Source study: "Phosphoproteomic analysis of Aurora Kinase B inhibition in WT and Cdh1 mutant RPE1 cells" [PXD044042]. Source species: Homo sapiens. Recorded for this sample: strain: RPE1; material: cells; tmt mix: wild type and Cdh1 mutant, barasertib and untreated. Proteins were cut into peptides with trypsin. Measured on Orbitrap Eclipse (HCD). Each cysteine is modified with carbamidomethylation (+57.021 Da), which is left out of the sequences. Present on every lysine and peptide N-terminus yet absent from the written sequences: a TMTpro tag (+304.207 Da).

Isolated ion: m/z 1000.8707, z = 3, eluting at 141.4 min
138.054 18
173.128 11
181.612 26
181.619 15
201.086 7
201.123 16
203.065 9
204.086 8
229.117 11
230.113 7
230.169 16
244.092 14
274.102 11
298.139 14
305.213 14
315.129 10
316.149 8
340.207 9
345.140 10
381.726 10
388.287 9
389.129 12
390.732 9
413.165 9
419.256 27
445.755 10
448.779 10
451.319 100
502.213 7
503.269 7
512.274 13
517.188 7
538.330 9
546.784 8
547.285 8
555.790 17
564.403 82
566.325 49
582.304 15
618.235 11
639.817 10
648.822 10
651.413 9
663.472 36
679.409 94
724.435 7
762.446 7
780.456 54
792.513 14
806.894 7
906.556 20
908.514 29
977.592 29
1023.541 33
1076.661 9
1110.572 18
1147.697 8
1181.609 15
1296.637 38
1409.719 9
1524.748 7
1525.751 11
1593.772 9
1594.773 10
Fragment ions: 451.319 = y1+ +K, 564.403 = y2+ +L, 663.472 = y3+ +V, 792.513 = y4+ +E, 906.556 = y5+ +N, 977.592 = y6+ +A, 1076.661 = y7+ +V, 1147.697 = y8+ +A, 419.256 = b1+ +N, 566.325 = b2+ +F, 679.409 = b3+ +L, 780.456 = b4+ +T, 908.514 = b5+ +Q, 1023.541 = b6+ +D, 1110.572 = b7+ +S, 1181.609 = b8+ +A, 1296.637 = b9+ +D, 1409.719 = b10+ +L, 1524.748 = b11+ +D, 762.446 = b4-H2O+, 1593.772 = b12-H2O+, 538.330 = a2+, 651.413 = a3+, 173.128 = int SI-CO, 201.086 = int EA, 201.123 = int SI, 203.065 = int DS, 229.117 = int DL, 230.113 = int TQ, 244.092 = int QD, 274.102 = int DSA, 298.139 = int LDS-H2O, 315.129 = int ANE, 316.149 = int LDS, 345.140 = int TQD, 389.129 = int DSAD, 305.213 = whole tag, 1525.751 = b11+ isotope, 1594.773 = b12-H2O+ isotope
Proposed peptide: NFLTQDSADLDSIEAVANEVLK, 0.99
Mods: only the fixed ones
Chemical formula: C119[13C]14H216N28[15N]4O45
Matched intensity: 76%
Bonds covered: 19 of 21
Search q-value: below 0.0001
Source protein: Laminin subunit beta-1 (LAMB1, P07942)
Protein positions: 1509-1530
Protein's organism: Homo sapiens
Measured neutral mass: 2999.590 Da
Residues whose order the peaks leave open: S12-E14